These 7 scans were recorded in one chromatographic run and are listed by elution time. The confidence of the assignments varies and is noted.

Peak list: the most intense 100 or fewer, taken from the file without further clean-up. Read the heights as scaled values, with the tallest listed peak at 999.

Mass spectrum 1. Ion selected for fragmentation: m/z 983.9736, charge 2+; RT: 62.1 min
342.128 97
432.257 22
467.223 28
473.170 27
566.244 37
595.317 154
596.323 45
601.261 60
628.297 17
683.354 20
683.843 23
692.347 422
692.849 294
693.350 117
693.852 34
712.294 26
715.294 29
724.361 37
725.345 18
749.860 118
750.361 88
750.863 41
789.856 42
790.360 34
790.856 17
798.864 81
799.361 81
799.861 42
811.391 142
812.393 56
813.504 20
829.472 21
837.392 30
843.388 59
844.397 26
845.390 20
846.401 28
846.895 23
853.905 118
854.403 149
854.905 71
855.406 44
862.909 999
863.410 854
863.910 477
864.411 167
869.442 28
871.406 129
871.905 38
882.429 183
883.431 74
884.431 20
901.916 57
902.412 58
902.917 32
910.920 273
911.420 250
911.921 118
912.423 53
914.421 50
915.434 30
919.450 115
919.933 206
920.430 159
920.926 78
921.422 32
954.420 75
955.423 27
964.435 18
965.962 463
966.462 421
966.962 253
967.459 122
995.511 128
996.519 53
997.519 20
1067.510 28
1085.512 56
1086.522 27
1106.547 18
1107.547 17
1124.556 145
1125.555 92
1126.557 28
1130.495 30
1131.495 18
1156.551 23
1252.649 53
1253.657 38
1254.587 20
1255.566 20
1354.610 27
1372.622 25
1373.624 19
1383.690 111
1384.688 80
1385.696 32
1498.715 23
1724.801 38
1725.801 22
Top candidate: EIPEDMKEIASEYREK 70% or EIPEDMKELASEYREK 30%
I/L variants: identical fragment masses.
Measured neutral mass: 1965.933 Da
Assigned peaks (top candidate): 342.128: int. PED | 432.257: y3 | 473.170: int. PEDM | 566.244: b5-18 | 595.317: y4 | 596.323: y4 isotope | 601.261: int. PEDMK | 692.347: y11^2 | 692.849: y11^2 isotope | 693.350: y11^2 2nd isotope | 693.852: y11^2 3rd isotope | 715.294: b6 | 724.361: y5 | 749.860: y12^2 | 750.361: y12^2 isotope | 750.863: y12^2 2nd isotope | 811.391: y6 | 812.393: y6 isotope | 837.392: b14-18^2 | 843.388: b7 | 844.397: b7 isotope | 846.401: b14^2 | 846.895: b14^2 isotope | 853.905: y14-18^2 | 854.403: y14-17^2 | 854.905: y14-17^2 isotope | 855.406: y14-17^2 2nd isotope | 862.909: y14^2 | 863.410: y14^2 isotope | 863.910: y14^2 2nd isotope | 864.411: y14^2 3rd isotope | 882.429: y7 | 883.431: y7 isotope | 884.431: y7 2nd isotope | 901.916: b15-18^2 | 902.412: b15-18^2 isotope | 902.917: b15-18^2 2nd isotope | 910.920: b15^2 | 911.420: b15^2 isotope | 911.921: b15^2 2nd isotope | 912.423: b15^2 3rd isotope | 919.450: y15^2 | 954.420: b8-18 | 955.423: b8-18 isotope | 995.511: y8 | 996.519: y8 isotope | 997.519: y8 2nd isotope | 1067.510: b9-18 | 1085.512: b9 | 1086.522: b9 isotope | 1106.547: y9-18 | 1107.547: y9-18 isotope | 1124.556: y9 | 1125.555: y9 isotope | 1126.557: y9 2nd isotope | 1156.551: b10 | 1252.649: y10 | 1253.657: y10 isotope | 1354.610: b12-18 | 1372.622: b12 | 1373.624: b12 isotope | 1383.690: y11 | 1384.688: y11 isotope | 1385.696: y11 2nd isotope | 1498.715: y12 | 1724.801: y14 | 1725.801: y14 isotope

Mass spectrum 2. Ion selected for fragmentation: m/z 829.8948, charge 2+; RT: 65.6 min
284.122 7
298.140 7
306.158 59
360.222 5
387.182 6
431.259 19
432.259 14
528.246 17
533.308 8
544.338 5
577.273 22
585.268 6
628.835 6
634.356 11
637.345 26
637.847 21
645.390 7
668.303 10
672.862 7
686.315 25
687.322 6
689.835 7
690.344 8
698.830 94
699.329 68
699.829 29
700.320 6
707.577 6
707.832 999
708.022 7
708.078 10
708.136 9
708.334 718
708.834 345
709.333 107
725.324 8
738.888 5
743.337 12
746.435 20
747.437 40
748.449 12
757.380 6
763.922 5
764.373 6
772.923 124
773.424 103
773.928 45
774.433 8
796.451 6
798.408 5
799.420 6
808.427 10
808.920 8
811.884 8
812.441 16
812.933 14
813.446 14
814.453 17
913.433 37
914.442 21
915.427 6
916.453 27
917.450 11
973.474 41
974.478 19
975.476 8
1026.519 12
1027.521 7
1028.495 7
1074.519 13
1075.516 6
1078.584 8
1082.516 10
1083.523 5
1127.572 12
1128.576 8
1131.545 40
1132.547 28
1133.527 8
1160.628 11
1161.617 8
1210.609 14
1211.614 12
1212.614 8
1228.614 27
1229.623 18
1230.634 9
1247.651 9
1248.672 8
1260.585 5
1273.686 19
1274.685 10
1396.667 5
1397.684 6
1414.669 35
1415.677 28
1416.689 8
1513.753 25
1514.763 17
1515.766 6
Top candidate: MLPGEGTGPEICEAVR 90%
Calculated mass: 1657.7804 Da | Measured neutral mass: 1657.775 Da
Assigned peaks: 284.122: int. PGE | 528.246: b5 | 577.273: y5 | 585.268: b6 | 668.303: b7-18 | 686.315: b7 | 687.322: b7 isotope | 698.830: y14-18^2 | 699.329: y14-18^2 isotope | 699.829: y14-18^2 2nd isotope | 707.832: y14^2 | 725.324: b8-18 | 743.337: b8 | 764.373: y15^2 | 916.453: y8 | 917.450: y8 isotope | 973.474: y9 | 974.478: y9 isotope | 975.476: y9 2nd isotope | 1074.519: y10 | 1075.516: y10 isotope | 1082.516: b11 | 1083.523: b11 isotope | 1131.545: y11 | 1132.547: y11 isotope | 1260.585: y12 | 1414.669: y14 | 1415.677: y14 isotope | 1416.689: y14 2nd isotope

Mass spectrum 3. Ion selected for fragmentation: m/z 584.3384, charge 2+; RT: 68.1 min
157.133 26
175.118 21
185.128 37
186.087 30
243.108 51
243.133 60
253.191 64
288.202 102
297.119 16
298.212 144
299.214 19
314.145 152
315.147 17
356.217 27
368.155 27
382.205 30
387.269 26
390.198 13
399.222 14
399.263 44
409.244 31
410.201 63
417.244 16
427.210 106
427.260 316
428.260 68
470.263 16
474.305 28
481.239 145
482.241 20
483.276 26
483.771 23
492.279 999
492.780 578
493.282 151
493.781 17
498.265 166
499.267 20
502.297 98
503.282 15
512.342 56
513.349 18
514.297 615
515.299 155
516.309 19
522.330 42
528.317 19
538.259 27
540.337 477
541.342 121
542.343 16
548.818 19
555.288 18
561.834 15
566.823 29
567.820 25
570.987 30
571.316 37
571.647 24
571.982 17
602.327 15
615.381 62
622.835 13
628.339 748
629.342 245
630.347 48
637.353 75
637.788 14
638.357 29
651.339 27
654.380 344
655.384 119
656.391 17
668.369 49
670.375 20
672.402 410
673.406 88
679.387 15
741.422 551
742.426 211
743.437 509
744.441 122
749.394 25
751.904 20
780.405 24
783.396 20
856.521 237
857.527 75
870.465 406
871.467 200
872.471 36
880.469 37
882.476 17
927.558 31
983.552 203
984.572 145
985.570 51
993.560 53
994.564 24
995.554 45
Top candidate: ALLEINPELR 99%
Calculated mass: 1166.6659 Da | Measured neutral mass: 1166.662 Da
Assigned peaks: 157.133: a2 | 175.118: y1 | 185.128: b2 | 243.133: int. LE | 288.202: y2 | 298.212: b3 | 299.214: b3 isotope | 356.217: int. LLE | 409.244: b4-18 | 417.244: y3 | 470.263: int. LEIN | 483.276: y8-18^2 | 492.279: y8^2 | 492.780: y8^2 isotope | 493.282: y8^2 2nd isotope | 493.781: y8^2 3rd isotope | 512.342: a5 | 513.349: a5 isotope | 514.297: y4 | 515.299: y4 isotope | 522.330: b5-18 | 540.337: b5 | 541.342: b5 isotope | 542.343: b5 2nd isotope | 548.818: y9^2 | 628.339: y5 | 629.342: y5 isotope | 630.347: y5 2nd isotope | 637.353: b6-17 | 638.357: b6-17 isotope | 654.380: b6 | 655.384: b6 isotope | 656.391: b6 2nd isotope | 741.422: y6 | 742.426: y6 isotope | 870.465: y7 | 871.467: y7 isotope | 872.471: y7 2nd isotope | 880.469: b8 | 983.552: y8 | 993.560: b9 | 994.564: b9 isotope

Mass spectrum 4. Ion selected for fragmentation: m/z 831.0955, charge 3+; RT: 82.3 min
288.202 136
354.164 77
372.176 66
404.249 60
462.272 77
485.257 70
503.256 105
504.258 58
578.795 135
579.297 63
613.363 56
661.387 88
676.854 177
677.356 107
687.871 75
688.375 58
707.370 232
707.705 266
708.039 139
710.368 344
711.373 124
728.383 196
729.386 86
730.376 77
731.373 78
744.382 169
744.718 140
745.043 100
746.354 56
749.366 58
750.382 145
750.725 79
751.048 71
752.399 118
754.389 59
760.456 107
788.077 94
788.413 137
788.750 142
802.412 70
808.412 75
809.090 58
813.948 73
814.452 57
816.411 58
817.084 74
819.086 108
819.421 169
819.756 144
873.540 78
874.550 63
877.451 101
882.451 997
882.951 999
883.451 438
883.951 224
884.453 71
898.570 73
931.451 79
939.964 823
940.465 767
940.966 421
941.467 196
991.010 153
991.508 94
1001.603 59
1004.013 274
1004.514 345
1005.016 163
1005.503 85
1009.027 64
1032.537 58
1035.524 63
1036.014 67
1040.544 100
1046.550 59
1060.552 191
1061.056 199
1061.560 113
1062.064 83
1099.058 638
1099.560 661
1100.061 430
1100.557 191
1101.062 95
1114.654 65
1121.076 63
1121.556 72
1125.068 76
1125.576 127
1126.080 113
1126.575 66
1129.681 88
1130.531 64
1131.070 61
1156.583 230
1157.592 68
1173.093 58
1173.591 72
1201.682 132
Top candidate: EIELKDPYENMGAQLVKEVASK 99%
Calculated mass: 2490.2676 Da | Measured neutral mass: 2490.265 Da
Assigned peaks: 354.164: b3-18 | 372.176: b3 | 404.249: y4 | 485.257: b4 | 613.363: b5 | 661.387: y6 | 687.871: y13^2 | 688.375: y13^2 isotope | 707.370: y19^3 | 707.705: y19^3 isotope | 708.039: y19^3 2nd isotope | 710.368: b6-18 | 711.373: b6-18 isotope | 728.383: b6 | 729.386: b6 isotope | 750.382: y20^3 | 752.399: y14^2 | 760.456: y7 | 788.077: y21^3 | 788.413: y21^3 isotope | 788.750: y21^3 2nd isotope | 808.412: b7-17 | 873.540: y8 | 874.550: y8 isotope | 882.451: y16^2 | 882.951: y16^2 isotope | 883.451: y16^2 2nd isotope | 883.951: y16^2 3rd isotope | 931.451: y17-17^2 | 939.964: y17^2 | 940.465: y17^2 isotope | 940.966: y17^2 2nd isotope | 941.467: y17^2 3rd isotope | 1001.603: y9 | 1004.013: y18^2 | 1004.514: y18^2 isotope | 1005.016: y18^2 2nd isotope | 1035.524: b18-18^2 | 1060.552: y19^2 | 1061.056: y19^2 isotope | 1061.560: y19^2 2nd isotope | 1062.064: y19^2 3rd isotope | 1121.076: b20-17^2 | 1125.068: y20^2 | 1125.576: y20^2 isotope | 1126.080: y20^2 2nd isotope | 1126.575: y20^2 3rd isotope | 1173.093: b21^2 | 1173.591: b21^2 isotope

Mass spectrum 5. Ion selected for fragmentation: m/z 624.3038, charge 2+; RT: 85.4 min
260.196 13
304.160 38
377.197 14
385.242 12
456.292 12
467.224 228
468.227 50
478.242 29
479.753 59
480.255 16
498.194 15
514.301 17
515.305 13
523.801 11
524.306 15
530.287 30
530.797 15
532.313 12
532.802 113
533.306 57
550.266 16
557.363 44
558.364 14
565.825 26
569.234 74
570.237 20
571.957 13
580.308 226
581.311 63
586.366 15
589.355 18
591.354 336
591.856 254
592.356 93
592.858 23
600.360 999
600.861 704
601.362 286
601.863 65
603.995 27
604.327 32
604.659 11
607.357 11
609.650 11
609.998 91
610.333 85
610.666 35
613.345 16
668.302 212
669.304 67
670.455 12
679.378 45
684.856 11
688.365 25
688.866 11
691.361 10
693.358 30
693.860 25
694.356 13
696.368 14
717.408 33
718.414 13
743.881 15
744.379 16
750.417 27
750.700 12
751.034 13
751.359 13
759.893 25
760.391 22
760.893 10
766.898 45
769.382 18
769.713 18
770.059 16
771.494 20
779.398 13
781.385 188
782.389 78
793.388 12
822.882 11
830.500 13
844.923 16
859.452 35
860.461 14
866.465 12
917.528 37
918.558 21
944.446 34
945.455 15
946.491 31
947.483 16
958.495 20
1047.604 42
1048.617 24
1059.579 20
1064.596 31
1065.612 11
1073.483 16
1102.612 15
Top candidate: [-17.0265]-QAWEAVIYER 99%
Calculated mass: 1246.5982 Da | Measured neutral mass: 1246.593 Da
Assigned peaks: 304.160: y2 | 467.224: y3 | 468.227: y3 isotope | 498.194: b4 | 569.234: b5 | 570.237: b5 isotope | 580.308: y4 | 581.311: y4 isotope | 668.302: b6 | 669.304: b6 isotope | 679.378: y5 | 750.417: y6 | 781.385: b7 | 782.389: b7 isotope | 944.446: b8 | 945.455: b8 isotope | 1073.483: b9

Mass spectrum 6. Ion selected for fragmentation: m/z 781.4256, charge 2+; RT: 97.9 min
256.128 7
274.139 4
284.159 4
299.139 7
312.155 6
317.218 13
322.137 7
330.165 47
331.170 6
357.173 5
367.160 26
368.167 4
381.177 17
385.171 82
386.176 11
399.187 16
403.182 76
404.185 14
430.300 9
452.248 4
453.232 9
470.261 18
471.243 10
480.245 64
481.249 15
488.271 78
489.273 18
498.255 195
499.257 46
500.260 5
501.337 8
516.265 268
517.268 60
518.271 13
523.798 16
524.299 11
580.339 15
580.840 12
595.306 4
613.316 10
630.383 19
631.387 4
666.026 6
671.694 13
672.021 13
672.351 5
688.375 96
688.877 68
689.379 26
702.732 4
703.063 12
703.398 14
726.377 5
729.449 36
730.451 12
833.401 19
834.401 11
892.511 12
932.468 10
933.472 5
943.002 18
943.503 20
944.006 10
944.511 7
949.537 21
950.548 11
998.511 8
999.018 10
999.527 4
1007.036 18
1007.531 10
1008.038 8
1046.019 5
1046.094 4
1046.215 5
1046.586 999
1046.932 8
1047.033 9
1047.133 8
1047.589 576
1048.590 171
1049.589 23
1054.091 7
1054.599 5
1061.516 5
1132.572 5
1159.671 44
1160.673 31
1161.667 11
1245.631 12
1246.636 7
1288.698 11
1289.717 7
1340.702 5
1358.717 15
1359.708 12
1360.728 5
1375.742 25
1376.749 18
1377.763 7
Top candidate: SVSEIPGYVEALLGK 99%
Calculated mass: 1560.8399 Da | Measured neutral mass: 1560.837 Da
Assigned peaks: 256.128: b3-18 | 274.139: b3 | 312.155: int. SEI-18 | 317.218: y3 | 330.165: int. SEI | 331.170: int. SEI isotope | 385.171: b4-18 | 386.176: b4-18 isotope | 403.182: b4 | 404.185: b4 isotope | 430.300: y4 | 488.271: a5 | 489.273: a5 isotope | 498.255: b5-18 | 499.257: b5-18 isotope | 500.260: b5-18 2nd isotope | 501.337: y5 | 516.265: b5 | 517.268: b5 isotope | 518.271: b5 2nd isotope | 523.798: y10^2 | 524.299: y10^2 isotope | 580.339: y11^2 | 580.840: y11^2 isotope | 595.306: b6-18 | 613.316: b6 | 630.383: y6 | 631.387: y6 isotope | 688.375: y13^2 | 688.877: y13^2 isotope | 689.379: y13^2 2nd isotope | 729.449: y7 | 730.451: y7 isotope | 833.401: b8 | 834.401: b8 isotope | 892.511: y8 | 932.468: b9 | 933.472: b9 isotope | 949.537: y9 | 950.548: y9 isotope | 1046.586: y10 | 1061.516: b10 | 1159.671: y11 | 1160.673: y11 isotope | 1161.667: y11 2nd isotope | 1245.631: b12 | 1246.636: b12 isotope | 1340.702: b13-18 | 1358.717: b13 | 1375.742: y13 | 1376.749: y13 isotope | 1377.763: y13 2nd isotope

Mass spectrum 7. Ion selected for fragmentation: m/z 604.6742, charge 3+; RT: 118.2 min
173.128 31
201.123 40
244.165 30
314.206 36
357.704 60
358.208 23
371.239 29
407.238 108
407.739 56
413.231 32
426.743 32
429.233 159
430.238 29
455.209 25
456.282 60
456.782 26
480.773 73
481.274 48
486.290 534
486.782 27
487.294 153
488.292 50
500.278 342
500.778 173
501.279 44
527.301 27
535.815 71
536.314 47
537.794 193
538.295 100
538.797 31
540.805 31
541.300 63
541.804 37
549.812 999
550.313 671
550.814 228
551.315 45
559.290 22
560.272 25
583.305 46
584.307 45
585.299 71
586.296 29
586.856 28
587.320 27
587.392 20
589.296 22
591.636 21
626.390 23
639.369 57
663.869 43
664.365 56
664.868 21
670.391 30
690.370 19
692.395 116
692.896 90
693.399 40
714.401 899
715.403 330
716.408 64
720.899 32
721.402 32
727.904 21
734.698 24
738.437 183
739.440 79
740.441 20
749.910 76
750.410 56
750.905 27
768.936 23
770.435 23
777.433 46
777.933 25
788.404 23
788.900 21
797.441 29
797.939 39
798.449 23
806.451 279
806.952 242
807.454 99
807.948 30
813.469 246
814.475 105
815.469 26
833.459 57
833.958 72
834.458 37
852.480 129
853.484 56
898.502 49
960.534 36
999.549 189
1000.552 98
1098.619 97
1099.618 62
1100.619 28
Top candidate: SLLDPLVNFVLDPIEK 99%
Calculated mass: 1811.0081 Da | Measured neutral mass: 1811.001 Da
Assigned peaks: 173.128: a2 | 201.123: b2 | 314.206: b3 | 357.704: y6^2 | 358.208: y6^2 isotope | 407.238: y7^2 | 407.739: y7^2 isotope | 429.233: b4 | 430.238: b4 isotope | 455.209: int. DPIE | 480.773: y8^2 | 481.274: y8^2 isotope | 486.290: y4 | 487.294: y4 isotope | 500.278: y13^3 | 537.794: y9^2 | 538.295: y9^2 isotope | 538.797: y9^2 2nd isotope | 583.305: y5-18 | 639.369: b6 | 670.391: int. PLVNFV | 692.395: y12^2 | 692.896: y12^2 isotope | 693.399: y12^2 2nd isotope | 714.401: y6 | 715.403: y6 isotope | 716.408: y6 2nd isotope | 738.437: b7 | 739.440: b7 isotope | 740.441: b7 2nd isotope | 749.910: y13^2 | 750.410: y13^2 isotope | 750.905: y13^2 2nd isotope | 797.441: y14-18^2 | 797.939: y14-17^2 | 806.451: y14^2 | 806.952: y14^2 isotope | 807.454: y14^2 2nd isotope | 807.948: y14^2 3rd isotope | 813.469: y7 | 814.475: y7 isotope | 852.480: b8 | 853.484: b8 isotope | 960.534: y8 | 999.549: b9 | 1000.552: b9 isotope | 1098.619: b10 | 1099.618: b10 isotope | 1100.619: b10 2nd isotope

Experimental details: The peptides result from digestion with trypsin. The spectra come from LTQ Orbitrap Velos, and fragmentation was by CID.